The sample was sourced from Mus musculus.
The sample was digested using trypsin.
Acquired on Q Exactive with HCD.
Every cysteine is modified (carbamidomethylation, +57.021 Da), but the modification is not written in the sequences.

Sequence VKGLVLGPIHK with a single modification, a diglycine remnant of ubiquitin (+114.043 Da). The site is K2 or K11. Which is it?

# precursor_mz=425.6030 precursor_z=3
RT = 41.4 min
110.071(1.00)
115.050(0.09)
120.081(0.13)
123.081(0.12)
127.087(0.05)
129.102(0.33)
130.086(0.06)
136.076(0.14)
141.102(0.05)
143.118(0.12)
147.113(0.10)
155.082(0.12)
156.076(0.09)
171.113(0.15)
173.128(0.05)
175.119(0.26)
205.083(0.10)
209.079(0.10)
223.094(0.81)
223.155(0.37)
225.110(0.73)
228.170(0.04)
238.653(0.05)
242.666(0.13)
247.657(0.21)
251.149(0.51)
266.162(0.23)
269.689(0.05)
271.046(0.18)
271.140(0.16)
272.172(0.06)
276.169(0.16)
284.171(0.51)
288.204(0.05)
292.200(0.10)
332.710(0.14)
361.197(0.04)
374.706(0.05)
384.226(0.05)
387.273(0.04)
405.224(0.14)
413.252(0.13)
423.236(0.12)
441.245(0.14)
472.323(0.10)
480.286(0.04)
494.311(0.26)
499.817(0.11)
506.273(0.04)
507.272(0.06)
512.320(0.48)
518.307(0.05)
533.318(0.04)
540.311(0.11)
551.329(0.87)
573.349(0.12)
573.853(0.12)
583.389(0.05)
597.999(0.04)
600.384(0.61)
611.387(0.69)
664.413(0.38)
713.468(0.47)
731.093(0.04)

The modification is assigned to K2: VK(gg)GLVLGPIHK. The fragment evidence, y2 at 284.171, y5 at 551.329 and b5 at 611.387, agrees with K2 but not with K11.

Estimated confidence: firm
Matched peaks: 110.07 (imm(H)); 129.10 (y1-H2O); 130.09 (y1-NH3); 147.11 (y1); 247.66 (y4(2+)); 266.16 (y2-H2O); 276.17 (y5(2+)); 284.17 (y2); 332.71 (y6(2+)); 405.22 (int(GPIH)); 413.25 (int(K(gg)GL)); 494.31 (y4); 512.32 (b4); 551.33 (y5); 583.39 (a5); 611.39 (b5); 664.41 (y6)